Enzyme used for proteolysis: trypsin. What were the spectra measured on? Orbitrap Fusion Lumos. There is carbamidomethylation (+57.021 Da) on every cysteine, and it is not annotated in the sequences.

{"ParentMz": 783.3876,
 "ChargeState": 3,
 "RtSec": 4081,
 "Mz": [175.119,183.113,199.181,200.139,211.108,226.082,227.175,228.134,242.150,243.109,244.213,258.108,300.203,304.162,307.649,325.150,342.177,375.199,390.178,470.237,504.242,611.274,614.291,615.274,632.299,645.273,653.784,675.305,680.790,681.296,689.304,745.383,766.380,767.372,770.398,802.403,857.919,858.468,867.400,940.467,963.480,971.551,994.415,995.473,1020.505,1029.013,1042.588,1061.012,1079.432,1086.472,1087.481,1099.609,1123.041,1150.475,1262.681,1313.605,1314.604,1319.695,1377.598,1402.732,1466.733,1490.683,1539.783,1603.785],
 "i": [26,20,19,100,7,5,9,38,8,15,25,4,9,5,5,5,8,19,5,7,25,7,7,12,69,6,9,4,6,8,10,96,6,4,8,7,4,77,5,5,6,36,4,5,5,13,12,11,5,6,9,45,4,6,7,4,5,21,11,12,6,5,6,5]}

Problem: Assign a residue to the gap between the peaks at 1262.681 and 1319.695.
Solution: gap=57.014; residue=glycine (G); residue mass=57.021

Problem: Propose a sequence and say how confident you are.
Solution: NLNQFQHM(ox)GYGALLIQEAER
Confidence in the match: 0.99

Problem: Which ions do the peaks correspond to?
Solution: y1 175.12, y2 304.16, y3 375.20, y4 504.24, y5 632.30, y6 745.38, y7 858.47, y8 971.55, y9 1042.59, y10 1099.61, y11 1262.68, y12 1319.70, y13 1466.73, y18++ 1061.01, b2 228.13, b3 342.18, b4 470.24, b9 1086.47, b11++ 653.78, b12 1377.60, b12++ 689.30, b13 1490.68, y5-H2O 614.29, y5-NH3 615.27, y5-H2O++ 307.65, y13-CH4SO 1402.73, y14-CH4SO 1539.78, y15-NH3++ 857.92, y17-NH3++ 995.47, y18-CH4SO++ 1029.01, b2-NH3 211.11, b3-NH3 325.15, b11-NH3++ 645.27, b12-CH4SO 1313.61, b12-NH3++ 680.79, a2 200.14, int. LL-CO 199.18, int. LL 227.18, int. IQ 242.15, int. NQ 243.11, int. QE 258.11, int. NQF 390.18, b12-NH3++ isotope 681.30, b12-CH4SO isotope 1314.60

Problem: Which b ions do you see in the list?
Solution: b2, b3, b4, b9, b11, b12 and b13.

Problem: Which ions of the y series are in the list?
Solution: y1, y2, y3, y4, y5, y6, y7, y8, y9, y10, y11, y12, y13 and y18.